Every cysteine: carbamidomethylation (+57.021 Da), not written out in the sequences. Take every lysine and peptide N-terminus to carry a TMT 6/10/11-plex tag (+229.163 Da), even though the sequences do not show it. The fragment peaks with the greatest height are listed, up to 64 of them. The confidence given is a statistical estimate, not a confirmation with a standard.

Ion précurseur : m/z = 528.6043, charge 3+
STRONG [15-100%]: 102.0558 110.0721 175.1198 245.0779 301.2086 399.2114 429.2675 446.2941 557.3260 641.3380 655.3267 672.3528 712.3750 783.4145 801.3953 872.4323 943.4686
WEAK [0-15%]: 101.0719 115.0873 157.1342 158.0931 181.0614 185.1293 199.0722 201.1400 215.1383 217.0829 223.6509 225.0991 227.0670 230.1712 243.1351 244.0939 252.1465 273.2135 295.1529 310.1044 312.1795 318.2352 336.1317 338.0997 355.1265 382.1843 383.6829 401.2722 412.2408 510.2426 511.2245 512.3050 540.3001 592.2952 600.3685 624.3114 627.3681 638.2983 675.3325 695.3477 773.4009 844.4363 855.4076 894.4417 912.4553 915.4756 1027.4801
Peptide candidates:
* AQQDEAALESHR, 0.99
Modified residues: only the fixed ones
Precursor error: +0.5 ppm
Share of listed intensity explained: 90%
From protein: Beta-ketothiolase BktB (bktB, Q0KBP1)
Residues: 174-185
Peak identities: 101.0719 imm. Q | 102.0558 imm. E | 110.0721 imm. H | 157.1342 int. AL-CO | 158.0931 y1-NH3+ | 175.1198 y1+ | 185.1293 int. AL | 199.0722 int. ES-H2O | 215.1383 int. LE-CO | 217.0829 int. ES | 225.0991 int. SH | 227.0670 int. DE-H2O | 230.1712 whole tag | 243.1351 int. LE | 244.0939 int. QD | 245.0779 int. DE | 273.2135 a1+ | 295.1529 y2-NH3+ | 301.2086 b1+ | 312.1795 y2+ | 382.1843 y3-NH3+ | 399.2114 y3+ | 401.2722 a2+ | 412.2408 b2-NH3+ | 429.2675 b2+ | 510.2426 y4-H2O+ | 511.2245 y4-NH3+ | 540.3001 b3-NH3+ | 557.3260 b3+ | 624.3114 y5-NH3+ | 641.3380 y5+ | 655.3267 b4-NH3+ | 672.3528 b4+ | 695.3477 y6-NH3+ | 712.3750 y6+ | 773.4009 a5+ | 783.4145 y7+ | 801.3953 b5+ | 844.4363 a6+ | 855.4076 b6-NH3+ | 872.4323 b6+ | 894.4417 y8-H2O+ | 912.4553 y8+ | 915.4756 a7+ | 943.4686 b7+ | 1027.4801 y9+

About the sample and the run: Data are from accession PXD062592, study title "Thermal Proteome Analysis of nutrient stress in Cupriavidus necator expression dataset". Species sampled: Cupriavidus necator H16. Experimental condition: strain: H16; material: cells. Cleaved with trypsin. The mass spectrometer was Q Exactive. The software merged each recognised isotope cluster into one peak at charge 1.